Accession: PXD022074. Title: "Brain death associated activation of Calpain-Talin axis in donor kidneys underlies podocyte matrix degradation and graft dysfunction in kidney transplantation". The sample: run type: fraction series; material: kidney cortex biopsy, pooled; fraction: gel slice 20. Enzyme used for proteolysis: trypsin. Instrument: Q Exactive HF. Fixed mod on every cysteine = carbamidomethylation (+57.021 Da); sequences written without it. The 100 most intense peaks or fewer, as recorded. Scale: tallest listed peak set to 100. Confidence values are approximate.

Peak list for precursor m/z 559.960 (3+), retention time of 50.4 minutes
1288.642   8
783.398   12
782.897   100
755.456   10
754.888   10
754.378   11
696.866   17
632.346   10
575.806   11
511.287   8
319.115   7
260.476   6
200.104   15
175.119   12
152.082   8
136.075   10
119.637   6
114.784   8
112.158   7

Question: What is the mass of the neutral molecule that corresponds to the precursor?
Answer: 1676.858 Da. Working: subtract the proton mass 1.00728 from the m/z, then multiply by 3.

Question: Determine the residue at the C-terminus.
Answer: Arginine, R.

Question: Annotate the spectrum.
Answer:
175.12  y_1 +R
511.29  y_8 2+
575.81  y_9 2+ +E
632.35  y_10 2+ +L
696.87  y_11 2+ +E
754.38  y_12 2+ +D
782.90  y_13 2+ +G
136.08  imm Y
783.40  y_13 2+ isotope

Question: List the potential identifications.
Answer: LGDELEMIRPSVYR
Est. probability: 99%
Close rivals: none found